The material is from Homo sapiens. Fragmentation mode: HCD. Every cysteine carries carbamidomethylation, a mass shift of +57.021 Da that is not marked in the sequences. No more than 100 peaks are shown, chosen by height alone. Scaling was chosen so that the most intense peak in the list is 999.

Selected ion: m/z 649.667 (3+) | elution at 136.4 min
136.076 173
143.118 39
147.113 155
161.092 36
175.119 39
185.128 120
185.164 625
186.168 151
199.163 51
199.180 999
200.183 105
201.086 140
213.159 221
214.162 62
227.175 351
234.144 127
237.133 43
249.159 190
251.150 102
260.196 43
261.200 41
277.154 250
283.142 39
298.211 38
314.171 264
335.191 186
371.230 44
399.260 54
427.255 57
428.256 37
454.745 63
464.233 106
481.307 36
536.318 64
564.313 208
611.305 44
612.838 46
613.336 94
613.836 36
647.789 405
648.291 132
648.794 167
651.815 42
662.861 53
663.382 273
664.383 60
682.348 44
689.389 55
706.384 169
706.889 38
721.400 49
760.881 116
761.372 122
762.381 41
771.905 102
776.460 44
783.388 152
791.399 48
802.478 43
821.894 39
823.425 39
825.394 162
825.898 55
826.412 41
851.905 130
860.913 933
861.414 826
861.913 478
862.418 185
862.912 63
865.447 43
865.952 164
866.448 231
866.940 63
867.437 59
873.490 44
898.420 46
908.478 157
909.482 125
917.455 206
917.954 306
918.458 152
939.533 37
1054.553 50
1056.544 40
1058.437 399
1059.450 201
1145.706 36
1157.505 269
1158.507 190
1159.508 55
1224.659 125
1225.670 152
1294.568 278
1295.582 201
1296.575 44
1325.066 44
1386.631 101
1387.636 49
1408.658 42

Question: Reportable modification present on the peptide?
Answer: No, nothing to report.

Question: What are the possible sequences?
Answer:
  ILAELLHVCDTAFETSK [0.99]

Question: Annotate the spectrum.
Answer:
- 147.113: y1
- 185.128: internal LA
- 199.180: a2
- 200.183: a2 13C
- 201.086: internal AE
- 227.175: b2
- 234.144: y2
- 237.133: internal HV
- 251.150: internal LH
- 298.211: b3
- 314.171: internal LAE
- 335.191: y3
- 399.260: a4
- 427.255: b4
- 464.233: y4
- 611.305: y5
- 647.789: y11 2+
- 648.291: y11 2+ 13C
- 648.794: y11 2+ 13C2
- 760.881: y13 2+
- 783.388: y7
- 825.394: y14 2+
- 825.898: y14 2+ 13C
- 851.905: y15-H2O 2+
- 860.913: y15 2+
- 861.414: y15 2+ 13C
- 861.913: y15 2+ 13C2
- 862.418: y15 2+ 13C3
- 898.420: y8
- 917.455: y16 2+
- 917.954: y16 2+ 13C
- 918.458: y16 2+ 13C2
- 1058.437: y9
- 1059.450: y9 13C
- 1157.505: y10
- 1158.507: y10 13C
- 1159.508: y10 13C2
- 1294.568: y11
- 1295.582: y11 13C
- 1296.575: y11 13C2

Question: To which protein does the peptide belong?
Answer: Interferon-induced, double-stranded RNA-activated protein kinase (EIF2AK2, P19525), residues 477 to 493.

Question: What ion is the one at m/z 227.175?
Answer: m/z 227.175 is assigned as b2, that is, the first 2 residues (IL), charge 1+.

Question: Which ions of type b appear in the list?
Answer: b2, b3 and b4.